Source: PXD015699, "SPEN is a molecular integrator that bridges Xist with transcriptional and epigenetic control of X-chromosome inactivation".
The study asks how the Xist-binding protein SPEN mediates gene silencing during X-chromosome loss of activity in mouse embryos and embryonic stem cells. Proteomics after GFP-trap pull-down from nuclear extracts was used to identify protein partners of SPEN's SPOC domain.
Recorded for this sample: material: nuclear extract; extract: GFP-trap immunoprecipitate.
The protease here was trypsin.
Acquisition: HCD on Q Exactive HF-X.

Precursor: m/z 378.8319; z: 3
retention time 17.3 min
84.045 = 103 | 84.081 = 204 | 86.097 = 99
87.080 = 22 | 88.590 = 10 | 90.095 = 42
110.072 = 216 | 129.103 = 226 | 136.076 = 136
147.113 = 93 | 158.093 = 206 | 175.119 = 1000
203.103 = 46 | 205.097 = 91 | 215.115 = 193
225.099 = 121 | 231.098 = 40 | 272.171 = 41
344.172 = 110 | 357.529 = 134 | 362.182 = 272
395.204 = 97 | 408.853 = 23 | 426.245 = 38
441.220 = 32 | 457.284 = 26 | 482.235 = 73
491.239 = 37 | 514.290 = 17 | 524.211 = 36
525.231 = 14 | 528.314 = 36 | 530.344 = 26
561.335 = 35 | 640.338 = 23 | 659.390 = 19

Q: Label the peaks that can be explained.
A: 175.119 (y1) | 395.204 (y3) | 482.235 (y4) | 225.099 (b2) | 205.097 (b4²⁺) | 524.211 (b5) | 158.093 (y1-NH3) | 84.045 (immonium E-H2O) | 110.072 (immonium H) | 136.076 (immonium Y)

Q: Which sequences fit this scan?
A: SHPSDESGYR - 0.99

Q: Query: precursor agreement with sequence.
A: +0.1 ppm, based on a calculated m/z of 378.8319.

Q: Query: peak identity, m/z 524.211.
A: The peak at m/z 524.211 is the ion b5, which here means the first 5 residues (SHPSD), charge 1+.

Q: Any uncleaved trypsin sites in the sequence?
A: None were missed.

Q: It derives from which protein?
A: Isoform 2 of Periphilin-1 (Pphln1, Q8K2H1-2), residues 21 to 30 (shared; other genes: 1).